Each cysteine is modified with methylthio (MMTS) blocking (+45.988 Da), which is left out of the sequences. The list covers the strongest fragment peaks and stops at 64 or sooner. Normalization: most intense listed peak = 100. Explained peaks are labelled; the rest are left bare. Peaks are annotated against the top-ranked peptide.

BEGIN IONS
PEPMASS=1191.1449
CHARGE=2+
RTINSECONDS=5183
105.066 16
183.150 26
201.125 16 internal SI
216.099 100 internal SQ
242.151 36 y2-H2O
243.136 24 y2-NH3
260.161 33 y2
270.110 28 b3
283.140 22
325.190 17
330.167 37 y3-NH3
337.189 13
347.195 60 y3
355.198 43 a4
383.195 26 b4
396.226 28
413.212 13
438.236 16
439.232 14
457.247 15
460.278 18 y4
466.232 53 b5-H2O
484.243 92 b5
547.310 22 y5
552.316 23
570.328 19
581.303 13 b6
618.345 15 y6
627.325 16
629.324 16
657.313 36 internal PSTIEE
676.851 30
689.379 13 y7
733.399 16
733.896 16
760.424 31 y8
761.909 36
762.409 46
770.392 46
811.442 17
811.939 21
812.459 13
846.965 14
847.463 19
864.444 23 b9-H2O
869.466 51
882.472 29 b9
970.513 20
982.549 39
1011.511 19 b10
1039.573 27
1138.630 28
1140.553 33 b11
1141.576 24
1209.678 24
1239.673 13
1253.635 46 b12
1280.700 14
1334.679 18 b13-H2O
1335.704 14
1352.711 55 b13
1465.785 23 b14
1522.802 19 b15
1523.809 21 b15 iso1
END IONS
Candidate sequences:
1. DGPITPSTIEELVLGVAAASISQL (0.99)
PTMs: none | Formula: C105H177N25O37 | Intensity explained: 56% | Bond coverage: 18 of 23 | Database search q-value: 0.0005 | Measured neutral mass: 2380.275 Da | Stretches of unproven order: D1-P3, S7-I9, Q23-L24

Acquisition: The sample analysed here came from Saccharomyces cerevisiae. Sample details: material: mitochondria; method: Orbitrap Exploris 480, DDA positive mode. Peptides were generated by digestion with trypsin.